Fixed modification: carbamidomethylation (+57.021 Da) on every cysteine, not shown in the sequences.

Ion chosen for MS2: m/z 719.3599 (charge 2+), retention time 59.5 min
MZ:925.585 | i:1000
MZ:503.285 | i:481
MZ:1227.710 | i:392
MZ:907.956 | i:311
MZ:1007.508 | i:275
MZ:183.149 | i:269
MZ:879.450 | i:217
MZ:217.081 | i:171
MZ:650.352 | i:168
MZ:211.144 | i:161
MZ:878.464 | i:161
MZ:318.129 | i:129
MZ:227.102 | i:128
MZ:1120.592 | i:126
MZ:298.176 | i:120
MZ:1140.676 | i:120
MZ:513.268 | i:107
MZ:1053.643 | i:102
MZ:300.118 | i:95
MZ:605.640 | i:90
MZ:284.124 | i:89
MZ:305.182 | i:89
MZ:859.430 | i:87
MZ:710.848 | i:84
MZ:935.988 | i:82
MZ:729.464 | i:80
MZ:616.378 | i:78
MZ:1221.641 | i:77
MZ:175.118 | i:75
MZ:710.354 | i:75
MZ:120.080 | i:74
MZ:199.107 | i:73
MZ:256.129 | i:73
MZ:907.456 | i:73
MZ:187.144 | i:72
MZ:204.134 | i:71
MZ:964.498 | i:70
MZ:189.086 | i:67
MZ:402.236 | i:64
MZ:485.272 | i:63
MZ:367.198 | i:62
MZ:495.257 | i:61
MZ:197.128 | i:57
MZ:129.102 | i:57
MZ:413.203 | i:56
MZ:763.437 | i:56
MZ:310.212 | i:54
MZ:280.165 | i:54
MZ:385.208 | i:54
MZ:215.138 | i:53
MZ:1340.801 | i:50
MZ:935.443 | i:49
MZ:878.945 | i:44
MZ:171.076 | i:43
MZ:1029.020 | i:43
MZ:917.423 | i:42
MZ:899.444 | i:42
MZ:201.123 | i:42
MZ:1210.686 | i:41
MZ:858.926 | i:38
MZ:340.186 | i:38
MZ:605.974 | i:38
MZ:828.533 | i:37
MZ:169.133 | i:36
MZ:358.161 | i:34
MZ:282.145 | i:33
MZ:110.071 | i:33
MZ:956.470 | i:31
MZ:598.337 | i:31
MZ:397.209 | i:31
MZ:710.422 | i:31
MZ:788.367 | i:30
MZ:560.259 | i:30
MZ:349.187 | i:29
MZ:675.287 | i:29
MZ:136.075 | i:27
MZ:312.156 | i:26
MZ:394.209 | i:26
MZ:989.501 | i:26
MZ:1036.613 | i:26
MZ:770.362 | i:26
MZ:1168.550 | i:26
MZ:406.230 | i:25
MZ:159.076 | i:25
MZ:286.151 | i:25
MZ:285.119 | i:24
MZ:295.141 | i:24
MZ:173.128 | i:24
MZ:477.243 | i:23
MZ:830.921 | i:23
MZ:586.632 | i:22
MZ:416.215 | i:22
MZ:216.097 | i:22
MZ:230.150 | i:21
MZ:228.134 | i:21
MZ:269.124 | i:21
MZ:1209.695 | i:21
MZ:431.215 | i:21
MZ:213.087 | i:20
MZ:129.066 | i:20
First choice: unidentified
Neutral mass: 1436.705 Da

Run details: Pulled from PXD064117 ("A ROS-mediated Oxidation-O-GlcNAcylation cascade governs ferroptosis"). The sample comes from Homo sapiens. Conditions of this sample: material: immunoprecipitated FOXK2 protein; extract: FOXK2 immunoprecipitation, S-Trap digest. Digestion was done with trypsin. Fragmentation by HCD; spectra measured on Orbitrap Fusion Lumos.